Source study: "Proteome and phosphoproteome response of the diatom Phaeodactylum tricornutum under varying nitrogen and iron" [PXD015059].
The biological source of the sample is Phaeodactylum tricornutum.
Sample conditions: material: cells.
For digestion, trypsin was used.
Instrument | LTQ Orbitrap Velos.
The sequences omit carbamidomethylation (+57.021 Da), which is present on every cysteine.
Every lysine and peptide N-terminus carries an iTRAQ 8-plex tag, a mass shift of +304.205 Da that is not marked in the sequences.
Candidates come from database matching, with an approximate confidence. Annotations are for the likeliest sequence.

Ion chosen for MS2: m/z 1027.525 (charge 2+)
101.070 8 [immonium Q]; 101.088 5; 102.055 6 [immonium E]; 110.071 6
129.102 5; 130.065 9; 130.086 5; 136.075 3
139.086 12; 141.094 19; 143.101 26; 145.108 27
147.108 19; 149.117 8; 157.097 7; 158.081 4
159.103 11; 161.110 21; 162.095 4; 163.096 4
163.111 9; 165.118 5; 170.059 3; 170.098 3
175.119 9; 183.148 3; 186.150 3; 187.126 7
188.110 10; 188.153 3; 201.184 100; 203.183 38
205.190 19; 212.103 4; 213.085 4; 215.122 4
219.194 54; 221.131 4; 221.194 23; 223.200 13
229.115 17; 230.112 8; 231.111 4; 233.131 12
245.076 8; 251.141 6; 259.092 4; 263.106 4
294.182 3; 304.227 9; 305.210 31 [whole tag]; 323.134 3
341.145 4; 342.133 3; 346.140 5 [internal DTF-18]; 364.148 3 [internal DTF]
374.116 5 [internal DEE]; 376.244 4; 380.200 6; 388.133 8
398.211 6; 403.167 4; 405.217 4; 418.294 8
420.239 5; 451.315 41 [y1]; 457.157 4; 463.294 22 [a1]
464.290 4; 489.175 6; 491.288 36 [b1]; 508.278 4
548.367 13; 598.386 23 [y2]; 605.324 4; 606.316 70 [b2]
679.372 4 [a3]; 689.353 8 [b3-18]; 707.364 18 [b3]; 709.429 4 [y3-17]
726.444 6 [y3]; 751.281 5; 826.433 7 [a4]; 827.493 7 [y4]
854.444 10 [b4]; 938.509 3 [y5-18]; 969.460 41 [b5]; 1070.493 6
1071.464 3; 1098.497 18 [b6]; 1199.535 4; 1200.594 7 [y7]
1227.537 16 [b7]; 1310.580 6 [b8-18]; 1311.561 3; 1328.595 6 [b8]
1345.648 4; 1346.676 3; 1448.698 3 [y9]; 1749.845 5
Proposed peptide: WDTFDEETQFK [99%]
Molecular formula: C80[13C]14H136N20[15N]2O29
Calculated monoisotopic mass: 2053.0254 Da
Share of listed intensity explained: 37%
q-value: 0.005